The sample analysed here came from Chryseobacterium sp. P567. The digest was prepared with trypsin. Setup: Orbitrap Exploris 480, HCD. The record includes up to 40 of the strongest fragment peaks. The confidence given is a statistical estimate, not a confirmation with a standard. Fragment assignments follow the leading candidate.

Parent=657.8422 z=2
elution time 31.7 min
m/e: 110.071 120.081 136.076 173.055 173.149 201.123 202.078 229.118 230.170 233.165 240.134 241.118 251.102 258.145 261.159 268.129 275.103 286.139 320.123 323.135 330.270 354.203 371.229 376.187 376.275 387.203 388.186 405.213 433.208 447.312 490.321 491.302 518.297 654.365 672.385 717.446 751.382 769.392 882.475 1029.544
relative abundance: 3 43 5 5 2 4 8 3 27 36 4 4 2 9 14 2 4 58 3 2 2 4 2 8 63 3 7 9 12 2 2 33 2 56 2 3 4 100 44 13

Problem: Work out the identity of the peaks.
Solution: 376.28: y1, 491.30: y2, 654.37: y3, 769.39: y4, 882.48: y5, 1029.54: y6, 173.06: b2, 286.14: b3, 433.21: b4, 751.38: y4-H2O, 268.13: b3-H2O, 258.15: a3, 405.21: a4, 201.12: int(DI-CO), 229.12: int(DI), 233.17: int(IF-CO), 261.16: int(IF), 376.19: int(DIF), 120.08: F immonium, 136.08: Y immonium, 230.17: intact tag

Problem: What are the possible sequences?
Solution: GDIFIDYDK(tmt) [0.99]

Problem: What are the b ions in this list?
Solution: b2, b3 and b4.